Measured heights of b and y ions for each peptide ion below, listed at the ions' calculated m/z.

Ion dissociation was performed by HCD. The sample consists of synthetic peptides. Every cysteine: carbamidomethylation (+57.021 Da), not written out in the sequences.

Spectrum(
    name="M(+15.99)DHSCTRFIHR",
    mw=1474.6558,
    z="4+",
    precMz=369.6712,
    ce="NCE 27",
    ions=[(156.593, 20, "y2 2+"), (175.119, 86, "y1"), (277.165, 3, "y6 3+"), (286.669, 3, "y4 2+"), (312.178, 74, "y2"), (330.508, 3, "y7 3+"), (359.519, 34, "y8 3+"), (364.719, 11, "y5 2+"), (405.205, 66, "y9 3+"), (415.243, 63, "y6 2+"), (425.262, 11, "y3"), (443.547, 34, "y10 3+"), (452.674, 3, "b7 2+"), (495.259, 43, "y7 2+"), (526.208, 4, "b8 2+"), (538.775, 100, "y8 2+"), (572.330, 10, "y4"), (582.750, 4, "b9 2+"), (607.304, 3, "y9 2+")]
)

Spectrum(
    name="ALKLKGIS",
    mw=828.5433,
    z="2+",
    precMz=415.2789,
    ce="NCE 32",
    ions=[(106.050, 24, "y1"), (185.128, 22, "b2"), (219.134, 4, "y2"), (306.216, 1, "b6 2+"), (323.218, 24, "y6 2+"), (362.758, 9, "b7 2+"), (379.760, 21, "y7 2+"), (404.250, 41, "y4"), (426.307, 15, "b4"), (517.334, 54, "y5"), (554.402, 3, "b5"), (611.424, 19, "b6"), (645.429, 100, "y6"), (724.508, 4, "b7"), (758.513, 7, "y7")]
)

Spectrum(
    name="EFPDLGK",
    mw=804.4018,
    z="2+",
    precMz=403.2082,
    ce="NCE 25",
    ions=[(147.113, 2, "y1"), (204.134, 12, "y2"), (265.153, 100, "y5 2+"), (277.118, 4, "b2"), (317.218, 18, "y3"), (338.687, 2, "y6 2+"), (432.245, 15, "y4"), (529.298, 82, "y5"), (676.366, 1, "y6")]
)

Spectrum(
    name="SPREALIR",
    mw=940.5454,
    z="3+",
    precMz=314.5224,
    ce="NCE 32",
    ions=[(171.100, 3, "b3 2+"), (175.119, 100, "y1"), (201.147, 2, "y3 2+"), (235.622, 5, "b4 2+"), (288.203, 87, "y2"), (341.193, 11, "b3"), (379.238, 28, "y6 2+"), (401.287, 42, "y3"), (427.764, 80, "y7 2+"), (470.236, 20, "b4"), (472.324, 23, "y4"), (541.273, 14, "b5"), (601.367, 27, "y5")]
)

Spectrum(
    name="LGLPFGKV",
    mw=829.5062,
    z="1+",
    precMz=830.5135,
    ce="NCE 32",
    ions=[(171.113, 1, "b2"), (246.181, 9, "y2"), (284.197, 6, "b3"), (303.203, 22, "y3"), (381.250, 5, "b4"), (450.271, 8, "y4"), (528.318, 4, "b5"), (547.324, 100, "y5"), (585.340, 7, "b6"), (660.408, 10, "y6"), (713.434, 7, "b7"), (717.429, 5, "y7")]
)

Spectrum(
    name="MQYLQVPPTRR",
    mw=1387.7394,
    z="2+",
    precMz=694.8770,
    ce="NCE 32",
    ions=[(175.119, 91, "y1"), (260.106, 100, "b2"), (313.690, 9, "y5 2+"), (423.170, 64, "b3"), (536.254, 18, "b4"), (565.327, 27, "y9 2+"), (626.373, 73, "y5"), (629.357, 18, "y10 2+"), (664.312, 27, "b5"), (725.442, 18, "y6"), (763.381, 9, "b6"), (853.500, 18, "y7"), (1129.648, 9, "y9"), (1214.635, 18, "b10")]
)